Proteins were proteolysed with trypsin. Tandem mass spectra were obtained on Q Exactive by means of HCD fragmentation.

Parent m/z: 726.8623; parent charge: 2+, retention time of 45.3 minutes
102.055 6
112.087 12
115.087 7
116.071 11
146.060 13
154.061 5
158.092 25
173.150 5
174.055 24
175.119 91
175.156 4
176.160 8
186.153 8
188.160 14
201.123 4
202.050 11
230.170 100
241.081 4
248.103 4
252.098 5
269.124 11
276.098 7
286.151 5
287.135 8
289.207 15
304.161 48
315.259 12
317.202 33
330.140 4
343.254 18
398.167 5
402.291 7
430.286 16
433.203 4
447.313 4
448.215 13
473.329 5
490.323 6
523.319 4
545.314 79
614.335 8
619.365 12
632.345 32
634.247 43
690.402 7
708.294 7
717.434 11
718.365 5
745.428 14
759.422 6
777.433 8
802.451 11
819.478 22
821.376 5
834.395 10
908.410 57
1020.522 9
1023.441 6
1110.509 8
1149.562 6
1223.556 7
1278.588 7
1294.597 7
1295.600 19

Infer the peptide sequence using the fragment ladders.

Given a precursor m/z of 726.8623 and a charge of 2+, the neutral mass equals 1451.710 Da.

The y-ion series, read from the C-terminus, with a start of 19.018 (water plus a proton):
y1 175.119: +156.101 = R
y2 304.161: +129.042 = E
y3 433.203: +129.042 = E
y5 708.294: +275.091 = a gap, perhaps M(+15.99) + Q
y6 821.376: +113.082 = L/I
y7 908.410: +87.034 = S
y8 1023.441: +115.031 = D
Delta (MH+ - last y): 429.28 = a gap, perhaps L/I + S, or T + V, after taking off the terminal +229.16

The b ions, taken from the N-terminus, build up from a proton (1.007):
b1 317.202: +316.195 = S with the terminal +229.16
b2 430.286: +113.084 = L/I
b3 545.314: +115.028 = D
b4 632.345: +87.031 = S
b5 745.428: +113.083 = L/I
b6 802.451: +57.023 = G
b 1020.522: +218.071 = a gap, perhaps A + M(+15.99), or M + S
b 1149.562: +129.040 = E
Final b -> MH+ less water: 285.14 = a gap, perhaps E + R, or V + W

Result: (tmt)-SLDSLG<218.071>EER, incomplete where a mass is shown. L stands for leucine or isoleucine, which have the same mass.

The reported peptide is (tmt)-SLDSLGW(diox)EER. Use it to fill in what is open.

The gap of 218.071 is W(diox), calculated 218.069.
The peptide's calculated mass is 1451.710 Da.

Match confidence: 0.90
Assigned peaks: y1 at 175.119, y2 at 304.161, y3 at 433.203, y5 at 708.294, y6 at 821.376, y7 at 908.410, y8 at 1023.441, b1 at 317.202, b2 at 430.286, b3 at 545.314, b4 at 632.345, b5 at 745.428, b6 at 802.451, b7 at 1020.522, b8 at 1149.562, y1-NH3 at 158.092, y2-H2O at 286.151, y2-NH3 at 287.135, y4-NH3 at 634.247, b4-H2O at 614.335, a1 at 289.207, a2 at 402.291, a5 at 717.434, SL internal at 201.123, GW(diox)-CO internal at 248.103, GW(diox) internal at 276.098, immonium E at 102.055, immonium R-NH3 at 112.087, whole tag at 230.170